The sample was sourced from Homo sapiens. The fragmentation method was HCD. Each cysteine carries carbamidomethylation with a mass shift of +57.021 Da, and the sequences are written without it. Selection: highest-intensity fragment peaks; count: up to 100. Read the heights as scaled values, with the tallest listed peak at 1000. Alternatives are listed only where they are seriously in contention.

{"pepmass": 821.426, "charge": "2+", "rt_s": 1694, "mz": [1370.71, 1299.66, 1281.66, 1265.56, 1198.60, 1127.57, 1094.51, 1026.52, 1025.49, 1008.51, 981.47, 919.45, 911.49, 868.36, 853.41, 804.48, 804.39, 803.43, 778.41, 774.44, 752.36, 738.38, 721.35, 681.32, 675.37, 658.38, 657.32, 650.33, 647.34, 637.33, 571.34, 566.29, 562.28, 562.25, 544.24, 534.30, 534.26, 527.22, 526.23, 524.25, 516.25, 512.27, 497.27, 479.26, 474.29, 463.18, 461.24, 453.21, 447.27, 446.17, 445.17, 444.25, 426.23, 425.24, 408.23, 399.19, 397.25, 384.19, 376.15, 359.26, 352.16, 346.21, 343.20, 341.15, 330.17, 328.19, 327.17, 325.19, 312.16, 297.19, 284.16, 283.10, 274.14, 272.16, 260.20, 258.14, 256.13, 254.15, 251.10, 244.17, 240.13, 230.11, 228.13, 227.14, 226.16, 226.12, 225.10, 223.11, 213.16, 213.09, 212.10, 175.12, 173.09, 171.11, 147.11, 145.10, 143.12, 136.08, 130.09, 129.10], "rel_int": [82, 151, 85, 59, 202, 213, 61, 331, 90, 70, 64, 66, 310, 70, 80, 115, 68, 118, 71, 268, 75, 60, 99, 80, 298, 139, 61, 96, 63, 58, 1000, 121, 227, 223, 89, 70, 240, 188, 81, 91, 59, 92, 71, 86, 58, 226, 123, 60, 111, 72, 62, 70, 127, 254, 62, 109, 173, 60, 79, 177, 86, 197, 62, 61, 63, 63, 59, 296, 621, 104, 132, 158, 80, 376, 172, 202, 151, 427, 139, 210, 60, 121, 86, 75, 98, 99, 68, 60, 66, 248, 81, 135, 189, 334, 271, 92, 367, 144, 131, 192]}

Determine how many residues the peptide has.
The peptide is 16 residues long.

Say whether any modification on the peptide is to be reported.
Yep: deamidation on N8.

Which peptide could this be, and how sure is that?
{"GLTATATN[Deamidated]HVLTDAQK": "high, 99%"}

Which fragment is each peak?
312.16 internal LTD-H2O
254.15 b3-H2O
272.16 b3
143.12 a2
171.11 b2
1026.52 y9
911.49 y8
675.37 y6
325.19 b4-H2O
147.11 y1
774.44 y7
562.28 y5
1127.57 y10
244.17 a3
258.14 y2-NH3
1198.60 y11
346.21 y3
129.10 y1-H2O
256.13 internal TAT-H2O
1299.66 y12
130.09 y1-NH3
426.23 b5-H2O
461.24 y4
650.33 y12++
352.16 internal N[Deamidated]HV
1281.66 y12-H2O
274.14 internal TAT
497.27 b6-H2O
444.25 b5
1008.51 y9-H2O
330.17 internal LTD
343.20 b4
453.21 internal TN[Deamidated]HV

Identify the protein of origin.
ATP-dependent DNA helicase Q1 (RECQL, P46063), residues 252 to 267.

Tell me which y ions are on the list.
y1, y3, y4, y5, y6, y7, y8, y9, y10, y11 and y12.

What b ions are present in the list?
b2, b3, b4 and b5.

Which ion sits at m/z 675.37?
The ion at m/z 675.37 is y6, corresponding to the last 6 residues (LTDAQK), charge 1+.